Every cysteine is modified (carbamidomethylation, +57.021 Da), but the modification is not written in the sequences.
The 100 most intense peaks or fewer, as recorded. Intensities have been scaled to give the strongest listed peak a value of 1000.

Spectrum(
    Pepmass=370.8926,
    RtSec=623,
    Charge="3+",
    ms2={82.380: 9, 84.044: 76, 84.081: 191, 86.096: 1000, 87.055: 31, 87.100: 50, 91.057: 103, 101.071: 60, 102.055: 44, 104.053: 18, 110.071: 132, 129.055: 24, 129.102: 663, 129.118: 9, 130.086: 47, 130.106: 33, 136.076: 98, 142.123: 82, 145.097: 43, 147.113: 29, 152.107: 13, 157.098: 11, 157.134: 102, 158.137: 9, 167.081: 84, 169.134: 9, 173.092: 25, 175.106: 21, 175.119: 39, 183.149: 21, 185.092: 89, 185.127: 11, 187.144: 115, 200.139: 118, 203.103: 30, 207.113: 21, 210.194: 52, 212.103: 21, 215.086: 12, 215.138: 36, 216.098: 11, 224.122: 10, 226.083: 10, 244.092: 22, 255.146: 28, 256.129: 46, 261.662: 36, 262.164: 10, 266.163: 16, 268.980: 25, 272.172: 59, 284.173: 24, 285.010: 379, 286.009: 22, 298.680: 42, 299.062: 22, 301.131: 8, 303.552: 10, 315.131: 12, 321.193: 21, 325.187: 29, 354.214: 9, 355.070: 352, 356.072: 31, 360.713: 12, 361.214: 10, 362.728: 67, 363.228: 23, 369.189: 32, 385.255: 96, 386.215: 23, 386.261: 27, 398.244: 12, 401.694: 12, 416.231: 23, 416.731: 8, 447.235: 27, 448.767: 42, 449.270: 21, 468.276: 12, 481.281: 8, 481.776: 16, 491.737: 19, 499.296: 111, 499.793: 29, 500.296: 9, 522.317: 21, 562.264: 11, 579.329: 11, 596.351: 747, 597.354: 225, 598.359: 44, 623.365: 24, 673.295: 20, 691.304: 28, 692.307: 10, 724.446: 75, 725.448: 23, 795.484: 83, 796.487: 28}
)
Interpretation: ITTAKPINPR - confident, 99%
Chemical formula: C49H87N15O14; Monoisotopic mass: 1109.6557 Da; Mass error: +0.2 ppm; Matched intensity: 52%; Bond coverage: 8 of 9; Source protein: Proteoglycan 4 (PRG4, Q92954); Species: Homo sapiens; Observed mass: 1109.656 Da
Matched peaks: 175.119 is y1+, 272.172 is y2+, 386.215 is y3+, 499.296 is y4+, 596.351 is y5+, 298.680 is y5++, 724.446 is y6+, 362.728 is y6++, 795.484 is y7+, 398.244 is y7++, 448.767 is y8++, 215.138 is b2+, 255.146 is y2-NH3+, 369.189 is y3-NH3+, 579.329 is y5-NH3+, 354.214 is y6-NH3++, 187.144 is a2+, 145.097 is TA-CO internal, 173.092 is TA internal, 175.106 is TT-CO internal, 185.092 is TT-H2O internal, 200.139 is AK internal, 203.103 is TT internal, 212.103 is NP internal, 325.187 is PIN internal, 84.081 is imm K-NH3, 86.096 is imm L/I, 87.055 is imm N, 87.100 is imm L/I M+1, 363.228 is y6++ M+1, 449.270 is y8++ M+1, 500.296 is y4+ M+1, 597.354 is y5+ M+1, 598.359 is y5+ M+2, 725.448 is y6+ M+1, 796.487 is y7+ M+1

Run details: The material is from Homo sapiens. Recorded for this sample: material: aortic valve leaflet; extract: 4 M guanidine hydrochloride extract (core matrisome), deglycosylated. The peptides result from digestion with trypsin. The measurements used Q Exactive HF as the mass spectrometer and HCD for fragmentation.